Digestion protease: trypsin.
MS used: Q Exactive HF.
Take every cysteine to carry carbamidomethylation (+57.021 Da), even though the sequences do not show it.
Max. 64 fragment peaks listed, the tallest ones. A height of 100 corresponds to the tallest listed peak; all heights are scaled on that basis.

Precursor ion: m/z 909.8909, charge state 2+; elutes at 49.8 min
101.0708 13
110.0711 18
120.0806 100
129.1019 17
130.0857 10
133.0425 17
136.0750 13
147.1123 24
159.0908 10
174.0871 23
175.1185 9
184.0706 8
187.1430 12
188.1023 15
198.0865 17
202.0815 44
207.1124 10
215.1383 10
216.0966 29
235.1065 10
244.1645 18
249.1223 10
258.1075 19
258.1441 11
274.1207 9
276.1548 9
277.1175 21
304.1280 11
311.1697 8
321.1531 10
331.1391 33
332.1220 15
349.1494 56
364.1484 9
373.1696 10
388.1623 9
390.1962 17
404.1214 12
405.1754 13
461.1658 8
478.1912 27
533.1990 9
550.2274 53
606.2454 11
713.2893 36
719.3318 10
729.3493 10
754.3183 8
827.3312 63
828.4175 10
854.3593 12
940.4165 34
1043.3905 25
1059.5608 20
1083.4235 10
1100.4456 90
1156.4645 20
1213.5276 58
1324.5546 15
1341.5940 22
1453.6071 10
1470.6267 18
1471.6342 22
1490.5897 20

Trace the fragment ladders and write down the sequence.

The precursor ion at m/z 909.8909 carries charge 2+, so its neutral mass is 1817.767 Da.

With water plus a proton (19.018) as the starting point, the y ladder from the C-terminus reads:
y1 147.1123: +128.0945 = K
y2 276.1548: +129.0425 = E
y3 390.1962: +114.0414 = N
y4 550.2274: +160.0312 = C(+57.02)
y5 713.2893: +163.0619 = Y
y6 827.3312: +114.0419 = N
y7 940.4165: +113.0853 = L/I
y8 1100.4456: +160.0291 = C(+57.02)
y9 1213.5276: +113.0820 = L/I
y10 1341.5940: +128.0664 = Q
y11 1470.6267: +129.0327 = E
The gap from the last y ion to the whole peptide (MH+) is 348.15, which corresponds to a gap, not read here

From a start of one proton (1.007), the b ions read from the N-terminal end:
b2 202.0815: +201.0742 = a gap, perhaps N + S
b3 349.1494: +147.0679 = F
b4 478.1912: +129.0418 = E
b5 606.2454: +128.0542 = Q
b6 719.3318: +113.0864 = L/I

Sequence with mass gaps: (201.0742 Da)FEQLCLNYCNEK. L stands for leucine or isoleucine, which have the same mass.

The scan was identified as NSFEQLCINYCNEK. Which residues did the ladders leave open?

201.0742: NS, 201.075 by calculation
Whole peptide: calculated 1817.771 Da, measured 1817.767.

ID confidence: confident
Ion assignments:
147.11	y1
276.15	y2
390.20	y3
550.23	y4
713.29	y5
827.33	y6
940.42	y7
1100.45	y8
1213.53	y9
1341.59	y10
1470.63	y11
202.08	b2
349.15	b3
478.19	b4
606.25	b5
719.33	b6
129.10	y1-H2O
130.09	y1-NH3
258.14	y2-H2O
373.17	y3-NH3
533.20	y4-NH3
1083.42	y8-NH3
1324.55	y10-NH3
1453.61	y11-NH3
184.07	b2-H2O
331.14	b3-H2O
332.12	b3-NH3
461.17	b4-NH3
174.09	a2
321.15	a3
207.11	SF-CO internal
235.11	SF internal
249.12	FE-CO internal
258.11	EQ internal
274.12	LC internal
277.12	FE internal
364.15	SFE internal
388.16	CIN internal
404.12	CNE internal
405.18	FEQ internal
101.07	Imm-Q
120.08	Imm-F
133.04	Imm-C(cam)
136.08	Imm-Y
1471.63	y11 isotope